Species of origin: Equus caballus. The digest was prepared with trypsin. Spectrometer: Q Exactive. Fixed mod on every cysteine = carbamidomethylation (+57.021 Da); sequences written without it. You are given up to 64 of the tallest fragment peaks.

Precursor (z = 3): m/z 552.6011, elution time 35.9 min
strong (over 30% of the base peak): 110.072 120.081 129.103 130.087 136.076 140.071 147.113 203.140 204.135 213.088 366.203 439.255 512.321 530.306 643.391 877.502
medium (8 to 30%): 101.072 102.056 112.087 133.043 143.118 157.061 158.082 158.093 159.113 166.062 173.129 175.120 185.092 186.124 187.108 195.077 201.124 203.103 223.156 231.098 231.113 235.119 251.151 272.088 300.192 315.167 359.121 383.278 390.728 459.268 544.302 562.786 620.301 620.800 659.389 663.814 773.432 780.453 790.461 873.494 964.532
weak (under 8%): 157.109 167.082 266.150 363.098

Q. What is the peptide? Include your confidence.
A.
* ETVSDCSPHIANIGR | 99%

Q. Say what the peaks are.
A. 175.120 [y_1], 459.268 [y_4], 530.306 [y_5], 643.391 [y_6], 780.453 [y_7], 390.728 [y_7++], 877.502 [y_8], 439.255 [y_8++], 964.532 [y_9], 562.786 [y_10++], 620.301 [y_11++], 663.814 [y_12++], 231.098 [b_2], 157.109 [y_1-H2O], 158.093 [y_1-NH3], 213.088 [b_2-H2O], 102.056 [a_1], 203.103 [a_2], 363.098 [SDC internal], 110.072 [Imm-H], 112.087 [Imm-R-NH3], 133.043 [Imm-C(cam)], 620.800 [y_11++ iso1]

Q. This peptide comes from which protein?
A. F-actin-capping protein subunit beta (CAPZB, A0A5F5PR53), residues 201 to 215.